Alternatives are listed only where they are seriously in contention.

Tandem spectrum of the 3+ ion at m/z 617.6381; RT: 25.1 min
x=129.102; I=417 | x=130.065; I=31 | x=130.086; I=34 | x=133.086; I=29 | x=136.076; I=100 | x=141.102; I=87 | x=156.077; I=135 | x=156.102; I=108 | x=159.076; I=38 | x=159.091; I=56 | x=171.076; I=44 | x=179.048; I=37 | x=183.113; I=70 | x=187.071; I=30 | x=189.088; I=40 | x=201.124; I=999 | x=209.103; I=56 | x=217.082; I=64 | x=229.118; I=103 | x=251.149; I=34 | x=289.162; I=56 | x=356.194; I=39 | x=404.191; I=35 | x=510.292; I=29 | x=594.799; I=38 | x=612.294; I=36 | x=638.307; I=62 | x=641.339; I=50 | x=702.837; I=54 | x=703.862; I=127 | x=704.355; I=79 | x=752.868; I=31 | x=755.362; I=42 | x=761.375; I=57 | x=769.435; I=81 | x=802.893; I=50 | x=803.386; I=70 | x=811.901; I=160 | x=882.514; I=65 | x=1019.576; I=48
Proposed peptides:
* DITDGNSEHLKREHSL | 99%
Formula: C76H123N25O29
Matched intensity: 55%
Bonds covered: 8 of 15
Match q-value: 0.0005
From protein: Vesicular integral-membrane protein VIP36 (LMAN2, Q12907)
Protein's organism: Homo sapiens
Observed mass: 1849.892 Da
Marked peaks: internal TD-CO (189.088), a2 (201.124), internal TD (217.082), b2 (229.118), internal HL (251.149), y3 (356.194), y8²⁺ (510.292), y5 (641.339), y12²⁺ (703.862), y13-NH3²⁺ (752.868), y13²⁺ (761.375), y6 (769.435), y14-H2O²⁺ (802.893), y14-NH3²⁺ (803.386), y14²⁺ (811.901), y7 (882.514), y8 (1019.576)

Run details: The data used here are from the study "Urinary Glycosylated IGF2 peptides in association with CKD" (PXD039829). Sample source (organism): Homo sapiens. Recorded for this sample: material: urine; method: CE-MS/MS, Orbitrap Velos, positive mode, HCD. Enzyme: none (no digestion step).